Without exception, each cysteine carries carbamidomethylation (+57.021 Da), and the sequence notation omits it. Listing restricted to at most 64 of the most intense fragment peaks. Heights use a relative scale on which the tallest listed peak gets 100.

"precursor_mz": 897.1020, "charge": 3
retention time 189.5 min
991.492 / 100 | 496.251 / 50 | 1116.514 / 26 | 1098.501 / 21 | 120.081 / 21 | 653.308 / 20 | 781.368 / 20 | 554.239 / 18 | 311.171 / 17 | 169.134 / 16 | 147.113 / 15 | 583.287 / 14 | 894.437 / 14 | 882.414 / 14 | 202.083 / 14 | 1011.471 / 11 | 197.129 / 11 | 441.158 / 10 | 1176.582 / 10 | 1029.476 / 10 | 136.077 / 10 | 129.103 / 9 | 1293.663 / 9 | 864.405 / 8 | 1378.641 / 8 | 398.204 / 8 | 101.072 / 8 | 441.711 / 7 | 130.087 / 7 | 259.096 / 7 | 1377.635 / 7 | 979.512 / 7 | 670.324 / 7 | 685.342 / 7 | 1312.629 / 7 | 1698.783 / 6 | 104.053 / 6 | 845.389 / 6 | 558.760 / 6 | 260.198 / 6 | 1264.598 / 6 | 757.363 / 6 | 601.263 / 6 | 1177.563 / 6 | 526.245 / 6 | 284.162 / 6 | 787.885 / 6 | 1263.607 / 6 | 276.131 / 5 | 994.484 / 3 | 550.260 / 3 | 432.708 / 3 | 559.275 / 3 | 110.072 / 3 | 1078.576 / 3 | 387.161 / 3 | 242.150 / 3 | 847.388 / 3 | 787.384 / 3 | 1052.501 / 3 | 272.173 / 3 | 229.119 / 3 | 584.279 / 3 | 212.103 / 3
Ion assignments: y1 +K at 147.11, y2 +L at 260.20, y7 at 894.44, y8 +P at 991.49, y8^2 at 496.25, y10 +GQ at 1176.58, y11 +S at 1263.61, y12 +N at 1377.64, y14^2 +PV at 787.38, b3 +(ac)-M(ox)NH at 441.16, b4 +I at 554.24, b5 +V at 653.31, b6 +Q at 781.37, b7 +T at 882.41, b7^2 at 441.71, b8 +F at 1029.48, b9 +S at 1116.51, b9^2 at 558.76, b11 +PV at 1312.63, b13^2 +NS at 757.36, b15 +GQ at 1698.78, y1-18 at 129.10, y1-17 at 130.09, b7-18 at 864.41, b7-18^2 at 432.71, b8-18 at 1011.47, b9-18 at 1098.50, a4 at 526.25, internal PV-28 at 169.13, internal PV at 197.13, internal NS at 202.08, internal PN at 212.10, internal SPV at 284.16, internal PVN at 311.17, internal NSGQ at 387.16, internal SPVN at 398.20, internal PVNSGQ at 583.29, internal PPNYE at 601.26, Imm-Q at 101.07, Imm-M at 104.05, Imm-H at 110.07, Imm-F at 120.08, Imm-Y at 136.08, y14^2 M+1 at 787.89, y12 M+1 at 1378.64
Potential peptides: {"(ac)-M(ox)NHIVQTFSPVNSGQPPNYEMLK": "confident, 99%"}
PTMs: acetylation on the N-terminus and oxidation on M1
Error: +6.2 ppm
Intensity explained: 87%
Cleavages seen: 14 of 22
From protein: Interferon-induced transmembrane protein 2 (IFITM2, Q01629)
Taxon: Homo sapiens
Residues the ladder does not order: M1-H3, P10-V11, G14-Q15, P17-M21

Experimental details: Origin (species): Homo sapiens. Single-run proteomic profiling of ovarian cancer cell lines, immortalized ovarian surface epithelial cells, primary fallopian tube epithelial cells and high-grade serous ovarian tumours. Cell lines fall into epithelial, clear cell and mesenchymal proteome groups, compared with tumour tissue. The sample: material: cell line; strain: IGROV1. Digested with trypsin. The technique used to fragment the peptides was HCD.